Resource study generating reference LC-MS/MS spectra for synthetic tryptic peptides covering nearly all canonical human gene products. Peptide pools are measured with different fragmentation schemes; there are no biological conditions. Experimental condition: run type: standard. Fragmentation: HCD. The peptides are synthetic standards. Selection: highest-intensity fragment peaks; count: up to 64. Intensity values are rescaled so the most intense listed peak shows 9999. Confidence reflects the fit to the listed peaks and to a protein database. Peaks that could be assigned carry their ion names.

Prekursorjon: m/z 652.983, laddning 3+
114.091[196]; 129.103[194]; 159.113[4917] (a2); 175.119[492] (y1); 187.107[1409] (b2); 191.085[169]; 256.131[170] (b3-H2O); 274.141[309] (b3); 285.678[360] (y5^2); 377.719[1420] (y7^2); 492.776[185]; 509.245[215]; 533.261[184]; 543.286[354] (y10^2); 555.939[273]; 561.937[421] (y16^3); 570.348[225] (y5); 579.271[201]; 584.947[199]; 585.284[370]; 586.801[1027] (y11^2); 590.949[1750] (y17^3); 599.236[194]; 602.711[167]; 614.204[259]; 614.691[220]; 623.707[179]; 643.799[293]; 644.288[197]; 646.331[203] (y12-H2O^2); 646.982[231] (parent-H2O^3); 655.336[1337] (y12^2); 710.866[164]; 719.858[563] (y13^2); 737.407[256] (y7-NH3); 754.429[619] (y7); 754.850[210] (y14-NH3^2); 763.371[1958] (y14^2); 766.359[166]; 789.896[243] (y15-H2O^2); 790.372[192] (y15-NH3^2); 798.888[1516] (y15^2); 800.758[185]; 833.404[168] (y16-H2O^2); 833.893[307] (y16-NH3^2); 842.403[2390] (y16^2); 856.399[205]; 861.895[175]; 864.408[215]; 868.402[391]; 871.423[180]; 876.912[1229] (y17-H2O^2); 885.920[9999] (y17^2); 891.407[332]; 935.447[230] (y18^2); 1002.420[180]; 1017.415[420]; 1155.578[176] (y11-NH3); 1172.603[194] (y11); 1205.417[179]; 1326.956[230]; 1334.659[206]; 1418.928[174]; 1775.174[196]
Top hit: SVSSASEHSTTEPSPAARR (99%)
Modified residues: none | Chemical formula: C78H129N27O32 | Calculated mass: 1955.9297 Da | Intensity explained: 83% | Measured neutral mass: 1955.927 Da